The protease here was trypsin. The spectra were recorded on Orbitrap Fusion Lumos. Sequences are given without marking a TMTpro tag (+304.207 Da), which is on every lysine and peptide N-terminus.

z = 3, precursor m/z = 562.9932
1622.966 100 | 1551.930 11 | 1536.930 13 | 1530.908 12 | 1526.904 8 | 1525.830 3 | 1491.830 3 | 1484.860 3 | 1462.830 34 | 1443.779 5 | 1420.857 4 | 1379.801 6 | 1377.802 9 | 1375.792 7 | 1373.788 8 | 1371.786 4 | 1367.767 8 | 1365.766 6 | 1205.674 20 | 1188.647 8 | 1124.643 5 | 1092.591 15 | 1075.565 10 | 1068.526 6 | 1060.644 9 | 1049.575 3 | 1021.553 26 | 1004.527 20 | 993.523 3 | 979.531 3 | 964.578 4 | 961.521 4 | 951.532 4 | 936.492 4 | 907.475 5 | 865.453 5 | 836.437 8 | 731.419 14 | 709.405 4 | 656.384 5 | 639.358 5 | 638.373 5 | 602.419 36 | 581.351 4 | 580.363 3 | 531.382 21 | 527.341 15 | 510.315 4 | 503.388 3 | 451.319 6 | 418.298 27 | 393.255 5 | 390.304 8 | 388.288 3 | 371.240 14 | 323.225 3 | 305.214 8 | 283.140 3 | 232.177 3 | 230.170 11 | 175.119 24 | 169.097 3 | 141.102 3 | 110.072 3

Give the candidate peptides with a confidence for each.
1. IIAPANM[+15.9949]ERPVR | high, 99%

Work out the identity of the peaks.
  175.12 y1
  283.14 int. PAN
  305.21 intact tag
  371.24 y3
  390.30 a1
  418.30 b1
  503.39 a2
  510.32 y4-NH3
  527.34 y4
  531.38 b2
  602.42 b3
  638.37 y5-H2O
  639.36 y5-NH3
  656.38 y5
  1021.55 y9-CH4SO
  1068.53 y9-NH3
  1092.59 y10-CH4SO
  1205.67 y11-CH4SO